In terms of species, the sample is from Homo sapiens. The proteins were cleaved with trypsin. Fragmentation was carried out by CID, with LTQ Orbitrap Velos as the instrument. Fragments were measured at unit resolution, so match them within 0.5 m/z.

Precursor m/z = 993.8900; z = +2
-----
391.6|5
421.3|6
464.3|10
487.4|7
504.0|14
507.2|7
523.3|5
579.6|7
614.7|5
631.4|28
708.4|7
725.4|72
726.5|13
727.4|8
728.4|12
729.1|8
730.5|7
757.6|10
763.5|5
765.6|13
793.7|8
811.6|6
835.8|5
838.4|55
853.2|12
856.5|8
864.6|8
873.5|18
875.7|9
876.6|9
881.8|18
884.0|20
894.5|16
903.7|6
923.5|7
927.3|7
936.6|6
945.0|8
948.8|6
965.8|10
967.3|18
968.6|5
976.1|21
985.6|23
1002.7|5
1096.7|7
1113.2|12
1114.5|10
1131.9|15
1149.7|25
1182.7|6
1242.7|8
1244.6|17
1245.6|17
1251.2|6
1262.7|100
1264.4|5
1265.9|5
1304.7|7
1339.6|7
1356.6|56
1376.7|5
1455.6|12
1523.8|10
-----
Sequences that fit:
1) TGDEEVNQEFINM[Oxidation]NESD [99%]
Modified residues: oxidation on M13
Formula: C79H119N21O37S
Calculated mass: 1985.7796 Da
Mass error: -7.1 ppm
Share of listed intensity explained: 54%
Bond coverage: 8 of 16
Taxon: Homo sapiens
Observed mass: 1985.765 Da
Specificity: one end was not made by the enzyme
Order not fixed by the main ion series: T1-E5, E9-F10, N14-D17
Annotated peaks:
- 464.3: y4
- 631.4: b6
- 708.4: y6-NH3
- 725.4: y6
- 726.5: y6 13C
- 728.4: b7-NH3
- 838.4: y7
- 856.5: b8-NH3
- 873.5: b8
- 968.6: y8-NH3
- 1114.5: y9
- 1149.7: b10
- 1242.7: y10
- 1244.6: b11-H2O
- 1262.7: b11
- 1339.6: y11-NH3
- 1356.6: y11
- 1376.7: b12
- 1455.6: y12
- 1523.8: b13